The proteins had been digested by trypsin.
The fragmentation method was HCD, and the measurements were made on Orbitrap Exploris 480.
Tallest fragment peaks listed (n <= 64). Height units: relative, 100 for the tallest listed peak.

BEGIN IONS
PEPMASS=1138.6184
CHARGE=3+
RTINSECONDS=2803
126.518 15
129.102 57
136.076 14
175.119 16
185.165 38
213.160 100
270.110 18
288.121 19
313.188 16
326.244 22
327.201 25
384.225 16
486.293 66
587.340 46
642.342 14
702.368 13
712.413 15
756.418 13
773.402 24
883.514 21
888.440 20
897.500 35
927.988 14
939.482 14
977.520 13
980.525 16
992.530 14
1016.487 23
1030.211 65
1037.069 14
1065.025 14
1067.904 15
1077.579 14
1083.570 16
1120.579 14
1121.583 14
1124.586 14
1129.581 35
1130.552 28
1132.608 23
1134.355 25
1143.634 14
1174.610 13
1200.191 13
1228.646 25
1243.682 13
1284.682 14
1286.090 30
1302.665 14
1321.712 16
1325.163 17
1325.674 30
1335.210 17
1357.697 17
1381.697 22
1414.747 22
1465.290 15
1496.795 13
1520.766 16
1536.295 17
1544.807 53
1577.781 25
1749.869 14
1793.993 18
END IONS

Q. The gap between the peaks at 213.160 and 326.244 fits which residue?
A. The distance between the peaks is 113.084, which fits the residue mass of leucine or isoleucine (L/I), 113.084.

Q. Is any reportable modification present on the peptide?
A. Nope.

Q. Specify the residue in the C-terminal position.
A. Lysine (K)

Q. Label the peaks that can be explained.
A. y4 486.293; y5 +T 587.340; y6 +D 702.368; y7 +A 773.402; y8 +D 888.440; y9 +Q 1016.487; y10 +I 1129.581; y11 +V 1228.646; y12 +E 1357.697; y13 +Y 1520.766; y14 +G 1577.781; y16 +TA 1749.869; y17^2 +K 939.482; y22^2 1174.610; y25^2 +SDV 1325.163; y26^2 +L 1381.697; y29^2 +PTK 1544.807; y29^3 1030.211; y30^3 +I 1067.904; b2 +VL 213.160; b3 +I 326.244; b14^2 712.413; b17^2 +LKT 883.514; y1-H2O 129.102; y21-NH3^2 1130.552; y29-NH3^2 1536.295; a2 185.165; p-H2O^3 1132.608; internal ADT-H2O 270.110; internal ADT 288.121; internal PTK 327.201; imm. Y 136.076; y25^2 isotope 1325.674

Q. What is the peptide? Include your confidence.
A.
1. VLIPTKLSDVAANTLKTAGYEVIQDADTPLEK 0.99